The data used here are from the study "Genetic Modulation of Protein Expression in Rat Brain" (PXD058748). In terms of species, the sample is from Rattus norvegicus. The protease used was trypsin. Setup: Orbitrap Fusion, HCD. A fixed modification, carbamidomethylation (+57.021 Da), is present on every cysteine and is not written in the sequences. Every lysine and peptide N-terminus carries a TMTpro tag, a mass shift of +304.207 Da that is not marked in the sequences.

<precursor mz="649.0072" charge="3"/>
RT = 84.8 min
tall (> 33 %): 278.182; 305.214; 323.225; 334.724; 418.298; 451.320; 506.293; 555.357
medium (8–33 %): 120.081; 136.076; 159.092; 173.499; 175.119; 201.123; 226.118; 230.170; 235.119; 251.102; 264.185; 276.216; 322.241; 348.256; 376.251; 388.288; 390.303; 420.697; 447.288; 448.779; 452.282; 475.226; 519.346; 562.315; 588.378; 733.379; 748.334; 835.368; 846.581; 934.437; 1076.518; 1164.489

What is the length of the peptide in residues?
A total of 15 residues.

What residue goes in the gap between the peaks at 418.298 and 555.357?
The residue matching the gap of 137.059 is histidine (H), residue mass 137.059.

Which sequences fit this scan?
LHLLDDVSSWGAGDR
Certainty: almost certain, 99%

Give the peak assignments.
418.30 (b(1)+) | 278.18 (b(2)++) | 555.36 (b(2)+) | 305.21 (intact tag) | 506.29 (b(6)++) | 334.72 (b(3)++) | 835.37 (y(8)+) | 175.12 (y(1)+) | 475.23 (y(5)+) | 448.78 (b(5)++) | 390.30 (a(1)+) | 1164.49 (y(11)+) | 159.09 (imm(W)) | 934.44 (y(9)+) | 748.33 (y(7)+)

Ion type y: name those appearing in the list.
y1, y5, y7, y8, y9 and y11.

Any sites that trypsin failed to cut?
Missed sites: 0.